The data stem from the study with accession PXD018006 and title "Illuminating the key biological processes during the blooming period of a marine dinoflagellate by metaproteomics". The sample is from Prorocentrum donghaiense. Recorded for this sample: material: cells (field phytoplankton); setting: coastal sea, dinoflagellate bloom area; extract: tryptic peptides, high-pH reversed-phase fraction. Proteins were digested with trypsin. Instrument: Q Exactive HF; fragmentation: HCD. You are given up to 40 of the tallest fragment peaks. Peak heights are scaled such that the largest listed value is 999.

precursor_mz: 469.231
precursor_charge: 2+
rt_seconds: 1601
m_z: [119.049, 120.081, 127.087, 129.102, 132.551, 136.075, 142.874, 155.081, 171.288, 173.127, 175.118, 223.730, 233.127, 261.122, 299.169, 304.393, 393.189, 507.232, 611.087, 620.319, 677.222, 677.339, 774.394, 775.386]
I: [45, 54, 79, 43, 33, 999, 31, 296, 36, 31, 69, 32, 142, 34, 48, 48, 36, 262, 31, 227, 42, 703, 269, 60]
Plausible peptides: {"YPGLNMSR": "99%"}
Modifications: none; Molecular formula: C40H64N12O12S; Matched intensity: 85%; Precursor neutral mass: 936.447 Da; Order taken from the database: M6-S7
Annotated peaks: 127.087 = int(PG-CO); 136.075 = imm Y; 155.081 = int(PG); 175.118 = y1; 233.127 = a2; 261.122 = b2; 393.189 = y3; 507.232 = y4; 620.319 = y5; 677.339 = y6; 774.394 = y7